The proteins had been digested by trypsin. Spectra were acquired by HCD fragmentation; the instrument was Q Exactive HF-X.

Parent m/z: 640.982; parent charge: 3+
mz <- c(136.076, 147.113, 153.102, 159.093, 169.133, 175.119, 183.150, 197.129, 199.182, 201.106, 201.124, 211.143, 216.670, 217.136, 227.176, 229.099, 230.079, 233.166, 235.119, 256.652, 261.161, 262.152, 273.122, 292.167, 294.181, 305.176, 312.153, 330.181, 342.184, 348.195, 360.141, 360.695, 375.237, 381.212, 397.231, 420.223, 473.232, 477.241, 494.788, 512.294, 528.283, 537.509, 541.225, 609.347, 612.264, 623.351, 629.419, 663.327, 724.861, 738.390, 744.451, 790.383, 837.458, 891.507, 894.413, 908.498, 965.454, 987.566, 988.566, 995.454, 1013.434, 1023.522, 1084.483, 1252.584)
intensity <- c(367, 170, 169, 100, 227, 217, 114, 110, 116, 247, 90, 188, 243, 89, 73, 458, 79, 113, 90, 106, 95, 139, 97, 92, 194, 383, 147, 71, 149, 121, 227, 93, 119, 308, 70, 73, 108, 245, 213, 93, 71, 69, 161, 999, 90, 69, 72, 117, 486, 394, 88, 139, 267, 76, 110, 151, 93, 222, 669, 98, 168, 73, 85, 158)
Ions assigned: 175.119 (y1 +R), 262.152 (y2 +S), 375.237 (y3 +I), 512.294 (y4 +H), 256.652 (y4²⁺), 609.347 (y5 +P), 305.176 (y5²⁺), 738.390 (y6 +E), 837.458 (y7 +V), 908.498 (y8 +A), 1023.522 (y9 +D), 1252.584 (y11 +DN), 724.861 (y13²⁺ +PV), 790.383 (y14²⁺ +M), 211.143 (b2 +IP), 342.184 (b3 +M), 473.232 (b4 +M), 1013.434 (b9), 1084.483 (b10 +A), 360.695 (y6-H2O²⁺), 183.150 (a2), 169.133 (internal PV-CO), 197.129 (internal PV), 201.106 (internal PM-CO), 201.124 (internal IS), 229.099 (internal PM), 230.079 (internal DN), 235.119 (internal PH), 360.141 (internal PMM), 541.225 (internal PVDND), 612.264 (internal PVDNDA)
Candidate: IPMMPVDNDAVEPHISR
How sure: high, 99%
Chemical formula: C82H133N23O26S2
Calculated monoisotopic mass: 1919.9234 Da
Matched intensity: 57%
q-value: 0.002
Precursor neutral mass: 1919.924 Da
Cleavage: one end was not made by the enzyme